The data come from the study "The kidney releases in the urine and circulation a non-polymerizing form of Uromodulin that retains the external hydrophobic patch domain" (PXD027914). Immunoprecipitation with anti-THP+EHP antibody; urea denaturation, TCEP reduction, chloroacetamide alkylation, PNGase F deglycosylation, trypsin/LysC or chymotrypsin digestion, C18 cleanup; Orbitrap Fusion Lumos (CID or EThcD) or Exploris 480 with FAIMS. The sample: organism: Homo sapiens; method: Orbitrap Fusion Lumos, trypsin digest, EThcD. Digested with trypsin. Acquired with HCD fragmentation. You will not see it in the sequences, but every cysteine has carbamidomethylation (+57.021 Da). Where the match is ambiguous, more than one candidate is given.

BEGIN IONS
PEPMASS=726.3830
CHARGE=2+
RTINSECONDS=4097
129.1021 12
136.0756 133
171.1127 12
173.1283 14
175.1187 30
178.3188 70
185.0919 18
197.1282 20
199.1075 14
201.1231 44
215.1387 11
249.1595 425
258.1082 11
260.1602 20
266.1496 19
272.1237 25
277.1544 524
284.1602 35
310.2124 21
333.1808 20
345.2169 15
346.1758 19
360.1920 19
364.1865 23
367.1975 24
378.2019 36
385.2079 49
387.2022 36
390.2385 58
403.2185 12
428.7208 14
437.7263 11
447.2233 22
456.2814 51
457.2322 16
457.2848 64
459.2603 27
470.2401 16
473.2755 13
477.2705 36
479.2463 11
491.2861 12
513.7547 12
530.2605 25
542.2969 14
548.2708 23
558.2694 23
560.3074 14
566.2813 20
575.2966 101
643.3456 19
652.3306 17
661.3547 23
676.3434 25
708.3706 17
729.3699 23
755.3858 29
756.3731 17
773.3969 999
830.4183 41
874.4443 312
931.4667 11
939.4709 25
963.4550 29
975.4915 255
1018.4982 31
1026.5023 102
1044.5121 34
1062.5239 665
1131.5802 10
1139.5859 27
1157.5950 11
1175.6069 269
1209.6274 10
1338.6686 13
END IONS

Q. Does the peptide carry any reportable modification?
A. No, nothing to report.

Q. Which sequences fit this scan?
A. LYISTTPTPATMR
How sure: confident

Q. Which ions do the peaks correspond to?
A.
| m/z | ion |
|---|---|
| 136.0756 | Y immonium |
| 171.1127 | internal-TP-28 |
| 173.1283 | internal-IS-28 |
| 175.1187 | y1 |
| 199.1075 | internal-TP |
| 201.1231 | internal-IS |
| 249.1595 | a2 |
| 277.1544 | b2 |
| 346.1758 | internal-YIS-18 |
| 364.1865 | internal-YIS |
| 367.1975 | internal-PTPA |
| 387.2022 | y7(2+) |
| 390.2385 | b3 |
| 403.2185 | internal-ISTT |
| 428.7208 | y8-18(2+) |
| 437.7263 | y8(2+) |
| 459.2603 | b4-18 |
| 477.2705 | b4 |
| 479.2463 | y9-18(2+) |
| 558.2694 | y5-17 |
| 560.3074 | b5-18 |
| 575.2966 | y5 |
| 661.3547 | b6-18 |
| 676.3434 | y6 |
| 755.3858 | y7-18 |
| 756.3731 | y7-17 |
| 773.3969 | y7 |
| 874.4443 | y8 |
| 975.4915 | y9 |
| 1044.5121 | y10-18 |
| 1062.5239 | y10 |
| 1157.5950 | y11-18 |
| 1175.6069 | y11 |
| 1338.6686 | y12 |

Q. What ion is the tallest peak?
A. m/z 773.3969 is y7: the last 7 residues (PTPATMR), charge 1+.

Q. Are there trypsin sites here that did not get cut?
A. Zero missed sites.

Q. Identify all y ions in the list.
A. y1, y5, y6, y7, y8, y9, y10, y11 and y12.

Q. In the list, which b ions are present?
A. b2, b3 and b4.